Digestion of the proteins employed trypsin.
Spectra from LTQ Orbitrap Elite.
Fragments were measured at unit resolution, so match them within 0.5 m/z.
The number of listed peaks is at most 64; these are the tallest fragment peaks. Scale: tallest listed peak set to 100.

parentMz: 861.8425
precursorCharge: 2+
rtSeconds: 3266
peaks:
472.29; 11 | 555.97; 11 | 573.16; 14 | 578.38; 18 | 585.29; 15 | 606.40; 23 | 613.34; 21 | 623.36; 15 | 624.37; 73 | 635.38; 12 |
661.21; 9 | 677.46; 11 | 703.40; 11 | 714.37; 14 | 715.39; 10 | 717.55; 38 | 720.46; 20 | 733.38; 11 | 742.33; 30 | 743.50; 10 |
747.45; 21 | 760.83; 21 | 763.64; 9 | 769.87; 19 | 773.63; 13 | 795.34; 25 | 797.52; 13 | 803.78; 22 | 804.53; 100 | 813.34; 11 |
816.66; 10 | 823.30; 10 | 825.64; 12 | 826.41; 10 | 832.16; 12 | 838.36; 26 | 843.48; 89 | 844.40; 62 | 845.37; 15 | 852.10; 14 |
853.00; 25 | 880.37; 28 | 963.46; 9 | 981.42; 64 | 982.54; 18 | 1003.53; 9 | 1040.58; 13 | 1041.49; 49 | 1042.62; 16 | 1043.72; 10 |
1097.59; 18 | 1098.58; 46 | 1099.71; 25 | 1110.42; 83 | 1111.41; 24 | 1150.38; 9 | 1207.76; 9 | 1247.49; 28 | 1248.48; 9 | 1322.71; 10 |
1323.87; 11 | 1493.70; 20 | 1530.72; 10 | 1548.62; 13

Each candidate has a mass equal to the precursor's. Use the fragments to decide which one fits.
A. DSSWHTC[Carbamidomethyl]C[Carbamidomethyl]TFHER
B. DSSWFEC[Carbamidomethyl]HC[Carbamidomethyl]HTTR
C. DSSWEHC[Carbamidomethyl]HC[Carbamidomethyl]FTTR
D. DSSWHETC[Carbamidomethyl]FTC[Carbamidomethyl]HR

Answer: D
Number of matched b and y ions: 10 for A, 7 for B, 8 for C and 18 for D.

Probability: 0.99
Peaks accounted for:
- y(12)^2+, 804.53
- b(7), 843.48
- y(8), 1110.42
- y(9)^2+, 624.37
- y(7), 981.42
- b(7) iso1, 844.40
- y(10)^2+, 717.55
- b(6), 742.33
- y(6), 880.37
- y(9), 1247.49
- parent-H2O^2+, 853.00
- y(8) iso1, 1111.41
- y(11)^2+, 760.83
- b(5), 613.34
- y(5), 720.46
- y(7) iso1, 982.54
- a(5), 585.29
- y(4), 573.16
- b(12), 1548.62
- y(8)^2+, 555.97
- y(3), 472.29
- y(5)-NH3, 703.40
- b(12)-H2O, 1530.72
- b(6) iso1, 743.50
- y(9) iso1, 1248.48
- b(9), 1150.38
- b(8), 1003.53
- y(7)-H2O, 963.46